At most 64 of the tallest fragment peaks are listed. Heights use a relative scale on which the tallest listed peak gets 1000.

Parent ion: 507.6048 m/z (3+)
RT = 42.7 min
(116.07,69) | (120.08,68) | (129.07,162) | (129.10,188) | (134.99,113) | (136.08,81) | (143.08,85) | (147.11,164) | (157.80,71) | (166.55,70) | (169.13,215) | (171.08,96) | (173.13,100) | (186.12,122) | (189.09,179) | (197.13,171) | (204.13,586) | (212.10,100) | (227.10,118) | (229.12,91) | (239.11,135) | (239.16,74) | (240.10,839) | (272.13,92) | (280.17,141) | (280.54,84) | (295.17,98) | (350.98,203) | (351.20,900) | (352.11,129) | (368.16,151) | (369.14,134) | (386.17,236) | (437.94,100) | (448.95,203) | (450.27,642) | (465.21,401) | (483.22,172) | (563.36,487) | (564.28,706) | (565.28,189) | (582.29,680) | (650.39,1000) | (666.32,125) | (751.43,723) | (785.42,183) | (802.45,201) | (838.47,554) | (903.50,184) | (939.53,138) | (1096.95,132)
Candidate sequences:
  QQEPVTSTSLVFGK: 0.99
PTMs: none | Chemical formula: C67H109N17O23 | Monoisotopic mass: 1519.7882 Da | Precursor mass error: +2.9 ppm | Matched intensity: 76% | Protein match: Nuclear pore complex protein Nup153 (NUP153, P49790) | Location: 1107-1120 | Organism: Homo sapiens
Matched peaks: y1 = 147.11 | y2 = 204.13 | y3 = 351.20 | y4 = 450.27 | y5 = 563.36 | y6 = 650.39 | y7 = 751.43 | y8 = 838.47 | y9 = 939.53 | b3 = 386.17 | b4 = 483.22 | b5 = 582.29 | y1-H2O = 129.10 | y2-H2O = 186.12 | b2-H2O = 239.11 | b2-NH3 = 240.10 | b3-H2O = 368.16 | b3-NH3 = 369.14 | b4-H2O = 465.21 | b5-H2O = 564.28 | internal-PV-CO = 169.13 | internal-TS-H2O = 171.08 | internal-TS = 189.09 | internal-PV = 197.13 | internal-EP = 227.10 | imm. F = 120.08

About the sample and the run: The sample under study is from Homo sapiens. Digestion of the proteins employed trypsin. Which fragmentation method? HCD.